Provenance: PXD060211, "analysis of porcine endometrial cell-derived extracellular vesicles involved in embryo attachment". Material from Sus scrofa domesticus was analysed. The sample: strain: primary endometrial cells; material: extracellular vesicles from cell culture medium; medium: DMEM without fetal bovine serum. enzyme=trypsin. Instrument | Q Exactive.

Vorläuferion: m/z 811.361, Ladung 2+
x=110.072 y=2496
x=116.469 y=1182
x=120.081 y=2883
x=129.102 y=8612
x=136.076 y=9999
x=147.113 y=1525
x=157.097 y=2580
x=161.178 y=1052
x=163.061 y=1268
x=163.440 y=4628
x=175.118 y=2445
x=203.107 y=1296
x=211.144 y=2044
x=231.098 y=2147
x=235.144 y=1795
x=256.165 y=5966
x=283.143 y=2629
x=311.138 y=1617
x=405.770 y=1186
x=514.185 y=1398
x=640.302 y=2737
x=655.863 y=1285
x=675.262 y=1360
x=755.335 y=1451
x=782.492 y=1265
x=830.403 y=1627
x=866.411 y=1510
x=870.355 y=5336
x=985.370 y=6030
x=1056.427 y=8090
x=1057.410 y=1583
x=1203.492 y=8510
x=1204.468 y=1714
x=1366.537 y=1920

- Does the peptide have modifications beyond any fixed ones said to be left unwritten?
  None to report.

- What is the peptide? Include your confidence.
  GVVYFADDDNTYSR
Match confidence: 99%

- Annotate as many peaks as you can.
  175.12 is y1, 640.30 is y5, 755.34 is y6, 870.36 is y7, 985.37 is y8, 1056.43 is y9, 1203.49 is y10, 1366.54 is y11, 157.10 is b2, 256.17 is b3, 675.26 is y11-NH3 2+, 129.10 is a2, 283.14 is internal-YF-CO, 311.14 is internal-YF, 120.08 is F immonium, 136.08 is Y immonium

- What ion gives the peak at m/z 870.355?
  The peak at m/z 870.355 comes from y7, that is, the last 7 residues (DDNTYSR), charge 1+.